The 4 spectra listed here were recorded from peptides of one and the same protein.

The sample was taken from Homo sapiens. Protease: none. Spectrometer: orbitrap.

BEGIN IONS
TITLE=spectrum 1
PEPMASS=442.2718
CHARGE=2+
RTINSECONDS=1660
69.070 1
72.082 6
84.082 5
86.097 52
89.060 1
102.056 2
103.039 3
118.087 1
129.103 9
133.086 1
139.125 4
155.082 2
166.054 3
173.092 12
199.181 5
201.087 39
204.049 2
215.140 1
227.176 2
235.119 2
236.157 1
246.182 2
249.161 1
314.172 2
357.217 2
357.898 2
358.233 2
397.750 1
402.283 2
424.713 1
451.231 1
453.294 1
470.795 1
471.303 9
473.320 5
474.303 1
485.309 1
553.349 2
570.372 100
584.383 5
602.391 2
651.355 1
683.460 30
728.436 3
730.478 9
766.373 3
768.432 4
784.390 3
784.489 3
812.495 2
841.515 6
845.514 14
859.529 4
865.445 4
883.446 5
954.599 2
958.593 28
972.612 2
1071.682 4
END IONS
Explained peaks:
V immonium: 72.082
K-NH3 immonium: 84.082
L/I immonium: 86.097
E immonium: 102.056
y1: 118.087
a2: 173.092
b2: 201.087
b3: 314.172
y7-H2O²⁺: 397.750
y3: 402.283
internal PAKR: 453.294
y4: 473.320
y5-NH3: 553.349
y5: 570.372
y6: 683.460
y7: 812.495
Likeliest peptide: AELPAKRV
Confidence in the match: almost certain, 99%

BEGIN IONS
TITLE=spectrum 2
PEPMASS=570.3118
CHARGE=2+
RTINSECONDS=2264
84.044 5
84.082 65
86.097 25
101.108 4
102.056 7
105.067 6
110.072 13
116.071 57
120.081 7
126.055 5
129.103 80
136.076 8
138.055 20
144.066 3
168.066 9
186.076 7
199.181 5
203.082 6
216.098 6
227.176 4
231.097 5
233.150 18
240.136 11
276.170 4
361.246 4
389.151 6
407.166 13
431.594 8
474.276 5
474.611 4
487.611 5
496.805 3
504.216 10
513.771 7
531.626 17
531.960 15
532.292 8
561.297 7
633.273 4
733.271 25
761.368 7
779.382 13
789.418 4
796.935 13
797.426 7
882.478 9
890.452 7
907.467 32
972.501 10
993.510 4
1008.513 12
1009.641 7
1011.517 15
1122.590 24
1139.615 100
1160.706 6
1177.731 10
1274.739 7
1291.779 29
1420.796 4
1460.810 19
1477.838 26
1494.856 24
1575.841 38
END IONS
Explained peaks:
E-H2O immonium: 84.044
K-NH3 immonium: 84.082
L/I immonium: 86.097
a1: 101.108
E immonium: 102.056
F immonium: 120.081
y2: 233.150
b2-H2O: 240.136
y3: 361.246
b4: 504.216
precursor-H2O²⁺: 561.297
b6-H2O: 761.368
b6: 779.382
y7: 882.478
b7-NH3: 890.452
b7: 907.467
y8-H2O: 993.510
b8: 1008.513
y8: 1011.517
precursor: 1139.615
Likeliest peptide: KEMDKFKTL
Confidence in the match: almost certain, 99%

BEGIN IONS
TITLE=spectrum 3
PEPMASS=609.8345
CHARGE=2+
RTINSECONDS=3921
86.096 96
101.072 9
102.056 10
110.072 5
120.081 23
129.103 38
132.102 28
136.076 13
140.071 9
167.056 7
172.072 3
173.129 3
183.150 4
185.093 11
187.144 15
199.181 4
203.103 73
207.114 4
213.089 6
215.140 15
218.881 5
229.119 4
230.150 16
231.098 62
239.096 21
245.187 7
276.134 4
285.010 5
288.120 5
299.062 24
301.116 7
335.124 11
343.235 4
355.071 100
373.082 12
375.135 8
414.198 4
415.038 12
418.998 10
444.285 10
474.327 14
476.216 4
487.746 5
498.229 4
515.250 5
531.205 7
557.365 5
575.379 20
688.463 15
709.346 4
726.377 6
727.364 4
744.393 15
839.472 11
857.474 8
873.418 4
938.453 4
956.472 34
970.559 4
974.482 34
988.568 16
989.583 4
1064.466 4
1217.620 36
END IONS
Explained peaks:
L/I immonium: 86.096
E immonium: 102.056
y1: 132.102
internal GN: 172.072
internal LT-CO: 187.144
a2: 203.103
b2-H2O: 213.089
internal LT: 215.140
internal TK: 230.150
b2: 231.098
y2: 245.187
b3: 288.120
internal EGN: 301.116
internal LTK: 343.235
internal GNEL: 414.198
internal LTKT: 444.285
y4: 474.327
b9²⁺: 487.746
b5: 531.205
y5-H2O: 557.365
y5: 575.379
y6: 688.463
b9-H2O: 956.472
y9-H2O: 970.559
b9: 974.482
y9: 988.568
Likeliest peptide: TEGNELTKTLI
Confidence in the match: almost certain, 99%

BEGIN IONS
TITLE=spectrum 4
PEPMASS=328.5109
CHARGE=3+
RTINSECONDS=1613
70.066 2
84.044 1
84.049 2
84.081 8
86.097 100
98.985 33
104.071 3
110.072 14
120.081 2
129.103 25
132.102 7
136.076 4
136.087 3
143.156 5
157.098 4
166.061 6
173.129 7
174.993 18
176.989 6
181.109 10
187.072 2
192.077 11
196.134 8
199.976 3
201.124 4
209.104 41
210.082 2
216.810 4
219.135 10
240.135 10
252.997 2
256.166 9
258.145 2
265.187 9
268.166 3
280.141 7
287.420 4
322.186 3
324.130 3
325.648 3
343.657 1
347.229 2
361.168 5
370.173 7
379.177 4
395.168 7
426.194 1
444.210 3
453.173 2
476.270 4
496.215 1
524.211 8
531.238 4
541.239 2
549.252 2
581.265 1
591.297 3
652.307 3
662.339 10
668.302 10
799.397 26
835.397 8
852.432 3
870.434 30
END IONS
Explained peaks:
E-H2O immonium: 84.044
K-NH3 immonium: 84.081
L/I immonium: 86.097
H immonium: 110.072
y1: 132.102
internal AH-CO: 181.109
internal AD: 187.072
y2-H2O: 201.124
internal AH: 209.104
y2: 219.135
internal EK-H2O: 240.135
internal EK: 258.145
internal AHA: 280.141
b3: 322.186
internal HAD: 324.130
y3: 347.229
internal AHAD: 395.168
internal ADEK: 444.210
internal HADE: 453.173
y4: 476.270
y5: 591.297
y6: 662.339
y7: 799.397
b8-NH3: 835.397
b8: 852.432
y8: 870.434
Likeliest peptide: LAHADEKSL
Confidence in the match: almost certain, 99%

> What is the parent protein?
DNA-dependent protein kinase catalytic subunit (PRKDC, P78527).